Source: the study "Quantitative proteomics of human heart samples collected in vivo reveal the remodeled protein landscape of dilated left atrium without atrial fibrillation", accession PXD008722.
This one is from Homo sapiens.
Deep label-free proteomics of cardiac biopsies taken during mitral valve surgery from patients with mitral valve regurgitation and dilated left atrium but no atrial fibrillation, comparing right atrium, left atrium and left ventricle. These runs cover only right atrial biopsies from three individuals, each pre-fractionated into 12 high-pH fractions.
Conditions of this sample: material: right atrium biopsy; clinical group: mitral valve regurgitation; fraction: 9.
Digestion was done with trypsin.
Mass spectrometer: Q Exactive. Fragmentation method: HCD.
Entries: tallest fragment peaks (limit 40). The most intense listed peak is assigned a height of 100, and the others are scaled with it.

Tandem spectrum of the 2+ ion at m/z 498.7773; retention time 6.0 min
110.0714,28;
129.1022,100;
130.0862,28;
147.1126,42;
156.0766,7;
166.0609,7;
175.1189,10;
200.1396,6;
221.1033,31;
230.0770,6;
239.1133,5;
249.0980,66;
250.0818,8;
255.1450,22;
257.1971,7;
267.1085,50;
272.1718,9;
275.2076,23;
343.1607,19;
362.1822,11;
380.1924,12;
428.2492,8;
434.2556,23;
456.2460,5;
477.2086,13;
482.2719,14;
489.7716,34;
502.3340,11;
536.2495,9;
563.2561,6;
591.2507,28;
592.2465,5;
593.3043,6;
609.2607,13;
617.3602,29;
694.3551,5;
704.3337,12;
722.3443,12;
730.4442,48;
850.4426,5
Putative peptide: EHIDNIKK
ID confidence: almost certain
Next best: -
Mods: none
Theoretical neutral mass: 995.5400 Da
Error: +0.1 ppm
Explained intensity: 81%
Protein match: Caveolae-associated protein 4 (CAVIN4, Q5BKX8)
Precursor neutral mass: 995.540 Da
Labelled peaks: 147.11 [y1] | 275.21 [y2] | 502.33 [y4] | 617.36 [y5] | 730.44 [y6] | 434.26 [y7 2+] | 267.11 [b2] | 380.19 [b3] | 609.26 [b5] | 722.34 [b6] | 850.44 [b7] | 129.10 [y1-H2O] | 130.09 [y1-NH3] | 257.20 [y2-H2O] | 249.10 [b2-H2O] | 362.18 [b3-H2O] | 477.21 [b4-H2O] | 591.25 [b5-H2O] | 704.33 [b6-H2O] | 239.11 [a2] | 694.36 [a6] | 489.77 [p-H2O 2+] | 230.08 [internal DN] | 343.16 [internal IDN] | 456.25 [internal IDNI] | 110.07 [immonium H]